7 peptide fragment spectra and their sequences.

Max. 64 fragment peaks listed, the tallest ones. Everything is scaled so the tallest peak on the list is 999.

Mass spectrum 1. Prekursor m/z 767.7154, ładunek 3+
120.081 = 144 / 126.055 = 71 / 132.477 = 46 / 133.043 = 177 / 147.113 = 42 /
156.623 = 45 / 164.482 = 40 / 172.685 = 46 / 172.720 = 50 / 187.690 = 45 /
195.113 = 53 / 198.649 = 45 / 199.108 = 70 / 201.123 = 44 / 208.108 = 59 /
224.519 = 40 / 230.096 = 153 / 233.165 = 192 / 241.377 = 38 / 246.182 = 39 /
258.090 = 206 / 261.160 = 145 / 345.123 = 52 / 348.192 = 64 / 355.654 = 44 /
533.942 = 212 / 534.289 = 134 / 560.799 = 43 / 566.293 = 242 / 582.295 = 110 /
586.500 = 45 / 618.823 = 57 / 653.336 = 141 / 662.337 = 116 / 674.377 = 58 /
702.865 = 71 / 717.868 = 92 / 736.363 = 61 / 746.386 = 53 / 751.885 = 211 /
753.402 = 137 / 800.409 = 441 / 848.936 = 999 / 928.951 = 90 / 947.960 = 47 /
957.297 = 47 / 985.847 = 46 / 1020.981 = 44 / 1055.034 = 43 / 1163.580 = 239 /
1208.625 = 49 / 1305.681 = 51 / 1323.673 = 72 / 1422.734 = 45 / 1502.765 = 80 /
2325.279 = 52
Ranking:
* FLSPC[Carbamidomethyl]PPPIEPGSNYGRDAVK - fairly high
Molecular formula: C103H157N27O31S; Explained intensity: 61%; Bond coverage: 9 of 20; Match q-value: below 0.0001; From protein: Eukaryotic translation initiation factor 3 subunit L (LOC113496841, A0A7E5VUJ5); Position in protein: 392-412; Species: Trichoplusia ni; Stretches of unproven order: F1-L2, P8-E10, P11-A19
Interpreted peaks:
y1	147.113
y2	246.182
y11	1163.580
y11²⁺	582.295
y14	1502.765
y14²⁺	751.885
y15²⁺	800.409
y16²⁺	848.936
y17²⁺	928.951
b2	261.160
b3	348.192
a2	233.165
internal PP	195.113
internal LS	201.123
internal PC[Carbamidomethyl]-CO	230.096
internal PC[Carbamidomethyl]	258.090
internal SPC[Carbamidomethyl]	345.123
internal PPPIE	534.289
internal PC[Carbamidomethyl]PPPI	662.337
imm F	120.081
imm C(cam)	133.043

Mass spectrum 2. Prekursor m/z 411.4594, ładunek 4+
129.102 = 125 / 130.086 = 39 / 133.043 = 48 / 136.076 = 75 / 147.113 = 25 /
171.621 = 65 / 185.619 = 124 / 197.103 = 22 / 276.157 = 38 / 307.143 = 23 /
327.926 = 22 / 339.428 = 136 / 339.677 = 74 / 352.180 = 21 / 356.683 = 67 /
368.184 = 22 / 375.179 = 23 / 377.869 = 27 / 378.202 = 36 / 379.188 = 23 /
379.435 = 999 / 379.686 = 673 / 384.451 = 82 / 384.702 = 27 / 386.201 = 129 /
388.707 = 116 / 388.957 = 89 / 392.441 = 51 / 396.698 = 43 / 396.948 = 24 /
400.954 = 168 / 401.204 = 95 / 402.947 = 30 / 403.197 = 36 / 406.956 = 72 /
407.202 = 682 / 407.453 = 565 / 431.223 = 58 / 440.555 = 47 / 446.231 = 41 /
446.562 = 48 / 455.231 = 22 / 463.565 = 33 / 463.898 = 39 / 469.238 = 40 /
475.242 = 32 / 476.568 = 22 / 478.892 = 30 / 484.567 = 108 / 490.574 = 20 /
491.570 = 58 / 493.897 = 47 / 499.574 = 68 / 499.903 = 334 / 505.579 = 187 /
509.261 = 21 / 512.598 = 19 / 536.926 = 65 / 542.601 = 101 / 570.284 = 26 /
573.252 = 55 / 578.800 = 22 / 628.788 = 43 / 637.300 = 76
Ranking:
* GRRPARC[Carbamidomethyl]YRYC[Carbamidomethyl]K - fairly high
Molecular formula: C68H111N27O17S2; Explained intensity: 32%; Bond coverage: 4 of 11; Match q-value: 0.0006; From protein: Large ribosomal subunit protein uL16 (LOC113504531, A0A7E5WQP8); Position in protein: 2-13; Species: Trichoplusia ni; Stretches of unproven order: G1-R3, P4-Y8, R9-Y10
Interpreted peaks:
y1	147.113
y2	307.143
y9²⁺	637.300
b3²⁺	185.619
b8²⁺	509.261
b10³⁺	446.231
b11³⁺	499.574
y1-H2O	129.102
y1-NH3	130.086
y9-NH3²⁺	628.788
b2-NH3	197.103
b9-NH3²⁺	578.800
precursor-H2O⁴⁺	406.956
precursor-NH3⁴⁺	407.202
imm C(cam)	133.043
imm Y	136.076
precursor-NH3⁴⁺+i	407.453
b10³⁺+i	446.562

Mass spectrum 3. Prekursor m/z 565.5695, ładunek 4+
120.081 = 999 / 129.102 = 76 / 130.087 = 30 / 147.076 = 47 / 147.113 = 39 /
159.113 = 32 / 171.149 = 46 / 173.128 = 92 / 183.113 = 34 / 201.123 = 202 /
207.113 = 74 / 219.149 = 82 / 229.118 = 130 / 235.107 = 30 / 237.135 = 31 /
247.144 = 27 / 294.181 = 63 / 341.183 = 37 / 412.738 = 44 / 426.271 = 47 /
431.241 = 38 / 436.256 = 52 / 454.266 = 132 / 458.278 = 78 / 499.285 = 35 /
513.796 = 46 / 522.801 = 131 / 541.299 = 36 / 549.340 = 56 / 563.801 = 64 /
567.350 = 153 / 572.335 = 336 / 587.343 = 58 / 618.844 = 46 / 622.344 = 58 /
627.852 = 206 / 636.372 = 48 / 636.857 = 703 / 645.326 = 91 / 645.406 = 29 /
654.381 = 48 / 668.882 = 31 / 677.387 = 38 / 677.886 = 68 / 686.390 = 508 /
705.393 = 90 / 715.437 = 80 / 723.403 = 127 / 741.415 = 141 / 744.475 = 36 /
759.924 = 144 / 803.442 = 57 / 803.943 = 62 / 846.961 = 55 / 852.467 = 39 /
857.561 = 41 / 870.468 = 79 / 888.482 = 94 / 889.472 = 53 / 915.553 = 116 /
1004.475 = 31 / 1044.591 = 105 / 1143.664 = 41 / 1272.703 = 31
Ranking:
* VVVHPLVLLSVVDHFNRMGK - fairly high
Molecular formula: C104H171N29O25S; Explained intensity: 21%; Bond coverage: 6 of 19; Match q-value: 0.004; From protein: 26S proteasome non-ATPase regulatory subunit 7 (LOC113501489, A0A7E5WCL4); Position in protein: 11-30; Species: Trichoplusia ni; Stretches of unproven order: V1-L6, S10-V12, D13-G19
Interpreted peaks:
y1	147.113
y8	1004.475
y11²⁺	645.326
b6	645.406
b7	744.475
b8	857.561
y1-H2O	129.102
y1-NH3	130.087
a2	171.149
imm F	120.081

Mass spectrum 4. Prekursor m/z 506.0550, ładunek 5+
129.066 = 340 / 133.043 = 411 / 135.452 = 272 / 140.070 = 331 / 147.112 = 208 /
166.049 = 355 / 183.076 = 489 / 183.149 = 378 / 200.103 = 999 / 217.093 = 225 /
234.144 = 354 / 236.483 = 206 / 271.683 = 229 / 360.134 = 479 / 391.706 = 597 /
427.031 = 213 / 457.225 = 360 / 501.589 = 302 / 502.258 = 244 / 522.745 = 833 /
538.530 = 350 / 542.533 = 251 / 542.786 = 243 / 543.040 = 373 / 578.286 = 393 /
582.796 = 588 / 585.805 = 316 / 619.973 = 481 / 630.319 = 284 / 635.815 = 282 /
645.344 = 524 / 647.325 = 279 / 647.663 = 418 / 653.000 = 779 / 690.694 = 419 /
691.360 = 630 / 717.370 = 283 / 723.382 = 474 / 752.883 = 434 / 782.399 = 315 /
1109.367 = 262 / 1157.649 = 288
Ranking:
* AQC[Carbamidomethyl]PIVERLTNSLMMHGRNNGK - fairly high
Molecular formula: C103H176N36O32S3; Explained intensity: 42%; Bond coverage: 10 of 21; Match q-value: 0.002; Stretches of unproven order: A1-Q2, E7-L13, G17-G21
Interpreted peaks:
y1	147.112
y6	645.344
y7	782.399
y7²⁺	391.706
y8²⁺	457.225
y9²⁺	522.745
y16³⁺	619.973
y17³⁺	653.000
y18³⁺	690.694
b2	200.103
b3	360.134
b2-NH3	183.076
imm C(cam)	133.043

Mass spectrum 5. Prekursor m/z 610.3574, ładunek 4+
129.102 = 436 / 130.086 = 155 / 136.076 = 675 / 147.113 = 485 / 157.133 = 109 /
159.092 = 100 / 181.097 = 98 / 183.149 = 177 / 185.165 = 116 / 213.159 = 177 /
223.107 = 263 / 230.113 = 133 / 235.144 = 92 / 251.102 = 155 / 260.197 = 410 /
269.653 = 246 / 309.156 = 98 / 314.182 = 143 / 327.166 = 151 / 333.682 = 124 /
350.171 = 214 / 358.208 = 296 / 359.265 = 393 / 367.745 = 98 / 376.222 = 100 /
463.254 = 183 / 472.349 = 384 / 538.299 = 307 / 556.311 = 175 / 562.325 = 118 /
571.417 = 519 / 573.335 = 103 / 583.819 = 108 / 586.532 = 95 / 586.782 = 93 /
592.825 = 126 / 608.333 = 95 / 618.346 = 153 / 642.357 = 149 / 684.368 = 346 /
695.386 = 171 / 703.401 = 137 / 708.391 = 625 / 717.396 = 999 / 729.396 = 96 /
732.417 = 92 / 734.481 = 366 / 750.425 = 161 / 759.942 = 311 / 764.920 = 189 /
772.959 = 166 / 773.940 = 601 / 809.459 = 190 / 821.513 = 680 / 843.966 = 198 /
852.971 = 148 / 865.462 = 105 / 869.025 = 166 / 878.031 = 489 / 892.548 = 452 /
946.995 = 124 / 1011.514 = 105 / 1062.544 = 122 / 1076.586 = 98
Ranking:
* KTQPTQPINRAPTLASYVIVLK - high
Molecular formula: C111H188N30O31; Explained intensity: 78%; Bond coverage: 14 of 21; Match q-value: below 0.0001; From protein: Cleavage and polyadenylation specificity factor subunit 1 (LOC113499249, A0A7E5W4M1); Position in protein: 184-205; Species: Trichoplusia ni; Stretches of unproven order: K1-Q3, P4-T5, P7-I8, N9-A11, P12-T13
Interpreted peaks:
y1	147.113
y2	260.197
y3	359.265
y4	472.349
y5	571.417
y6	734.481
y6²⁺	367.745
y7	821.513
y8	892.548
y14²⁺	772.959
y16²⁺	878.031
b3	358.208
b5	556.311
b6	684.368
b11²⁺	618.346
b13²⁺	717.396
b14²⁺	773.940
b15²⁺	809.459
b16²⁺	852.971
y1-H2O	129.102
y1-NH3	130.086
y16-H2O²⁺	869.025
b5-H2O	538.299
b5-H2O²⁺	269.653
b6-H2O²⁺	333.682
b13-H2O²⁺	708.391
b16-H2O²⁺	843.966
internal VI-CO	185.165
internal VI	213.159
internal SY-CO	223.107
internal TQ	230.113
internal SY	251.102
internal TQP-H2O	309.156
internal TQP	327.166
internal SYV	350.171
internal YVI	376.222
internal SYVI	463.254
imm Y	136.076

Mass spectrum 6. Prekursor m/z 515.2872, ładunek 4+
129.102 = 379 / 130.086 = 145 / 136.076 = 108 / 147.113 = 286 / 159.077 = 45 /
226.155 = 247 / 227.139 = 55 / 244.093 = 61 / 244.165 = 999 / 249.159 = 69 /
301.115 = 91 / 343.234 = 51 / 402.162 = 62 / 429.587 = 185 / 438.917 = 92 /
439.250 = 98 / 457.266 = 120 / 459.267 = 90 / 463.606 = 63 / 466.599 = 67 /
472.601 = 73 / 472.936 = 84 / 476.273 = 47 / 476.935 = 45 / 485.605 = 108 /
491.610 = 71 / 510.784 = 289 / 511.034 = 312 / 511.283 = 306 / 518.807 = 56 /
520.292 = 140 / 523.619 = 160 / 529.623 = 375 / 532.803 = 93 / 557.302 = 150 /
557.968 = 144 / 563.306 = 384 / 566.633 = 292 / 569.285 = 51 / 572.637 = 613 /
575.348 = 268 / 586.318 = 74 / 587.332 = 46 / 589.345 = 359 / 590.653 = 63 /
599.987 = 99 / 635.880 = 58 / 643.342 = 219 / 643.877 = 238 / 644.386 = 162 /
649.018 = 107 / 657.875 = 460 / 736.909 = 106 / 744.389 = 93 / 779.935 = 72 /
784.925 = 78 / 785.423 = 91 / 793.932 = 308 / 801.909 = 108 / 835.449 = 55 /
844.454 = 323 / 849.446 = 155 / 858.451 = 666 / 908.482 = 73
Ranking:
* LYNRLTRFLHTGNEVPK - high
Molecular formula: C93H148N28O25; Explained intensity: 69%; Bond coverage: 11 of 16; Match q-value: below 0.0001; From protein: 60 kDa SS-A/Ro ribonucleoprotein homolog (LOC113494479, A0A7E5VK22); Position in protein: 11-27; Species: Trichoplusia ni; Stretches of unproven order: Y2-R7
Interpreted peaks:
y1	147.113
y2	244.165
y3	343.234
y5	586.318
y6	643.342
y7	744.389
y16³⁺	649.018
b7²⁺	459.267
b8²⁺	532.803
b9²⁺	589.345
b10²⁺	657.875
b10³⁺	438.917
b11³⁺	472.601
b12²⁺	736.909
b12³⁺	491.610
b13²⁺	793.932
b13³⁺	529.623
b14²⁺	858.451
b14³⁺	572.637
y1-H2O	129.102
y1-NH3	130.086
y2-H2O	226.155
y2-NH3	227.139
b13-H2O²⁺	784.925
b13-NH3²⁺	785.423
b14-H2O²⁺	849.446
a2	249.159
precursor-H2O⁴⁺	510.784
precursor-NH3⁴⁺	511.034
internal TG	159.077
internal NE	244.093
internal GNE	301.115
internal TGNE	402.162
imm Y	136.076
b10³⁺+i	439.250
b11³⁺+i	472.936
precursor-NH3⁴⁺+i	511.283

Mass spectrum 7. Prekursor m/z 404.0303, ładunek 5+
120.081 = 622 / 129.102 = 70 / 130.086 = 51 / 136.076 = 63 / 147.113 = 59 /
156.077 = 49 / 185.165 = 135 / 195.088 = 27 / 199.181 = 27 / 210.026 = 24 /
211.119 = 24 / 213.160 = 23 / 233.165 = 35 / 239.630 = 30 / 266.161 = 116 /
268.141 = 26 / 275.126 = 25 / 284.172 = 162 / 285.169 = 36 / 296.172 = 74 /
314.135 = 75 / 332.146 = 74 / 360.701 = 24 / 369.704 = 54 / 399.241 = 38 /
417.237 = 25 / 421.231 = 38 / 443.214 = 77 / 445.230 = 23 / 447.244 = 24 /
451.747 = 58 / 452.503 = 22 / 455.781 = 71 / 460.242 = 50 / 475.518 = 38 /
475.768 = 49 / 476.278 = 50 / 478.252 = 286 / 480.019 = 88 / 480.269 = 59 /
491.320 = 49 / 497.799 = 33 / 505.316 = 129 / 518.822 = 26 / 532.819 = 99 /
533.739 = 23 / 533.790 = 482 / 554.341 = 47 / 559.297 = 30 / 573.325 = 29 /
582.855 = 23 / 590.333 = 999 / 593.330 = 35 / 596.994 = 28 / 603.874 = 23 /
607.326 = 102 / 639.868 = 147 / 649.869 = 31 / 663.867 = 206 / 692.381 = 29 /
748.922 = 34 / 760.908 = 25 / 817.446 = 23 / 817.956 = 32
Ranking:
* VIINRRVTGPGDFLGHHK - fairly high
Molecular formula: C90H146N30O23; Explained intensity: 39%; Bond coverage: 8 of 17; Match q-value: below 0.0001; From protein: FACT complex subunit SSRP1 (LOC113501845, A0A7E5WEV0); Position in protein: 320-337; Species: Trichoplusia ni; Stretches of unproven order: V1-I2, I3-G9, P10-D12
Interpreted peaks:
y1	147.113
y2	284.172
y3	421.231
y3²⁺	211.119
y4	478.252
y4²⁺	239.630
y5²⁺	296.172
y6²⁺	369.704
b2	213.160
b9²⁺	505.316
b12²⁺	639.868
y1-H2O	129.102
y1-NH3	130.086
y2-H2O	266.161
y4-H2O	460.242
a2	185.165
internal GHH	332.146
internal LGHH	445.230
imm F	120.081

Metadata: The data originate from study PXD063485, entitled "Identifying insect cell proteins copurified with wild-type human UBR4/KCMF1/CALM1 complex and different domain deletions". organism=Trichoplusia ni. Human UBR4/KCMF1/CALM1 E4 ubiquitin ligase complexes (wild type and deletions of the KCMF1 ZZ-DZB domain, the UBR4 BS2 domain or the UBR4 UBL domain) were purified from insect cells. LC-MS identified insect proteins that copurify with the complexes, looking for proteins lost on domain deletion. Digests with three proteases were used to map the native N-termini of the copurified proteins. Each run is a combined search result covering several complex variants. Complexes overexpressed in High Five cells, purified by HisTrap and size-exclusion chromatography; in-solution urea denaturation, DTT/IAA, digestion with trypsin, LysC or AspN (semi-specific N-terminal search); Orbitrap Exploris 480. Experimental condition: strain: High Five cells; material: purified recombinant human UBR4/KCMF1/CALM1 complex with copurified insect proteins; extract: HisTrap affinity and size-exclusion purification. Proteolysis: trypsin. Run on Orbitrap Exploris 480, fragmented with HCD.